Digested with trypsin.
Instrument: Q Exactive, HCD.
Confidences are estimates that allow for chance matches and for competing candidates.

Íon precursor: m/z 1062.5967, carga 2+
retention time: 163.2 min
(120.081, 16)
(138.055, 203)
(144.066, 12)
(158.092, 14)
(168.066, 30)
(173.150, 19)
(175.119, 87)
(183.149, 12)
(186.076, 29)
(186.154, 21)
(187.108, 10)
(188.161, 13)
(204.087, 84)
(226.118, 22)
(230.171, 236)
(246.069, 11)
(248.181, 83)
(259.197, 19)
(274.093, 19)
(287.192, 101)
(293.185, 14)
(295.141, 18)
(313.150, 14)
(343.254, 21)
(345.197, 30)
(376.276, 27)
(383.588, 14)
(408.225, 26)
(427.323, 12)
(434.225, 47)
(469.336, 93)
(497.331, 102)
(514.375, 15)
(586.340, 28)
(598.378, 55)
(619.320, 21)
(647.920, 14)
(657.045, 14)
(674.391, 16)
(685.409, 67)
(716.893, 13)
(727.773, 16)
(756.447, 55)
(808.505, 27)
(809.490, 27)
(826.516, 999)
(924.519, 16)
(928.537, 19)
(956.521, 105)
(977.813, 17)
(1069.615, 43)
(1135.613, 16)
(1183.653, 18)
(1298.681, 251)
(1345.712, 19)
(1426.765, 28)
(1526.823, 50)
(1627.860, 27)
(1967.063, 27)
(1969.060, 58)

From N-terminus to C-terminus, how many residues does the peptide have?
It contains 18 residues.

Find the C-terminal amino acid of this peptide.
Residue: arginine (R).

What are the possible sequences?
[+229.1629]-GPITSAAELNDPQSILLR (secure)

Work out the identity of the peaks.
158.092 → y1-NH3
175.119 → y1
226.118 → internal PQ
230.171 → whole tag
259.197 → a1
287.192 → b1
295.141 → internal PQS-H2O
313.150 → internal PQS
469.336 → a3
497.331 → b3
514.375 → y4
598.378 → b4
685.409 → b5
756.447 → b6
808.505 → y7-H2O
809.490 → y7-NH3
826.516 → y7
924.519 → y8-NH3
928.537 → a8
956.521 → b8
1069.615 → b9
1183.653 → b10
1298.681 → b11
1526.823 → y14
1627.860 → y15